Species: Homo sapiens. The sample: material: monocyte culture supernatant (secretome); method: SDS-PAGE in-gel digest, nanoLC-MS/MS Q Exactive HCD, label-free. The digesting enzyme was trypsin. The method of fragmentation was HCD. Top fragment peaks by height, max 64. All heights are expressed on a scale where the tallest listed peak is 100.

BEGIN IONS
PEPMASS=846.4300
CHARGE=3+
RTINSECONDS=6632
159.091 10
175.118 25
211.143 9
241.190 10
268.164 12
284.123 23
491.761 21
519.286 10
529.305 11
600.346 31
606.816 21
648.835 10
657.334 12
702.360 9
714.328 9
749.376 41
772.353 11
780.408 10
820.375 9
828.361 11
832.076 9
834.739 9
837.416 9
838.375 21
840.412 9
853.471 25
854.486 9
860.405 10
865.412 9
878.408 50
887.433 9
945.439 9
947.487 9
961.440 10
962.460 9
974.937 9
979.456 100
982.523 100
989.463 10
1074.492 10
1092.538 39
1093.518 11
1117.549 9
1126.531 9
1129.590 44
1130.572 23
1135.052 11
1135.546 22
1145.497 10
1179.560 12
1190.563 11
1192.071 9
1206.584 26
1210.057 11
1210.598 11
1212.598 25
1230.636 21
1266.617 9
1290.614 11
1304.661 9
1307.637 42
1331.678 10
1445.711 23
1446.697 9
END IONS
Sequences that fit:
- [+42.0106]-LLEDRIAEFTTNLTEEEEKSK (0.99)
Mods: acetylation on the N-terminus; Matched intensity: 58%; Backbone bonds with an ion: 10 of 20; Species: Homo sapiens; Neutral mass: 2536.268 Da; Order not shown by the fragments: L1-L2, E3-A7, E16-K21
Peak assignments: y_8 (979.456); b_8 (982.523); y_7 (878.408); b_9 (1129.590); y_11 (1307.637); y_6 (749.376); y_9 (1092.538); y_10 (1206.584); b_7 (853.471); b_12 (1445.711); y_19 2+ isotope (1135.546); b_8 2+ (491.761); b_10 (1230.636); b_10-H2O 2+ (606.816); b_11-H2O 2+ (657.334); y_19 2+ (1135.052); y_11-NH3 (1290.614); a_2 (241.190); y_8-H2O (961.440); y_7-H2O (860.405); b_11 (1331.678); y_19-NH3 2+ (1126.531); prec-H2O 3+ (840.412)